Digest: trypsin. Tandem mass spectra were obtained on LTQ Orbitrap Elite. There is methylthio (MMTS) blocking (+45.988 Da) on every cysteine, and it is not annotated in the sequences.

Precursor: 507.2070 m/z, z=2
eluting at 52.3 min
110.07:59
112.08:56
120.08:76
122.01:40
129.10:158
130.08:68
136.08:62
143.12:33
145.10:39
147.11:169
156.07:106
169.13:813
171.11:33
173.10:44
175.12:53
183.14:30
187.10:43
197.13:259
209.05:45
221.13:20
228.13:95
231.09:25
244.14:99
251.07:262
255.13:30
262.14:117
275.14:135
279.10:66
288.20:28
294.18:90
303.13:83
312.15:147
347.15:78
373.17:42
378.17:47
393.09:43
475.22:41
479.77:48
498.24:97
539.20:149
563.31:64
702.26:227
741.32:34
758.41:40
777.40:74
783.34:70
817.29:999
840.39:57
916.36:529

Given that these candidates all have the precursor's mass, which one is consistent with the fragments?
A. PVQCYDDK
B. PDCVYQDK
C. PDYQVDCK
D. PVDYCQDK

It is D, PVDYCQDK. Match counts for b and y ions: 5 for A, 3 for B, 2 for C and 9 for D.

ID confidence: 99%
Peak identities: 147.11 (y1 +K), 262.14 (y2 +D), 539.20 (y4 +CQ), 702.26 (y5 +Y), 817.29 (y6 +D), 916.36 (y7 +V), 197.13 (b2 +PV), 312.15 (b3 +D), 475.22 (b4 +Y), 373.17 (y3-NH3), 169.13 (a2), 279.10 (internal DY), 378.17 (internal VDY), 393.09 (internal CQD), 136.08 (imm. Y)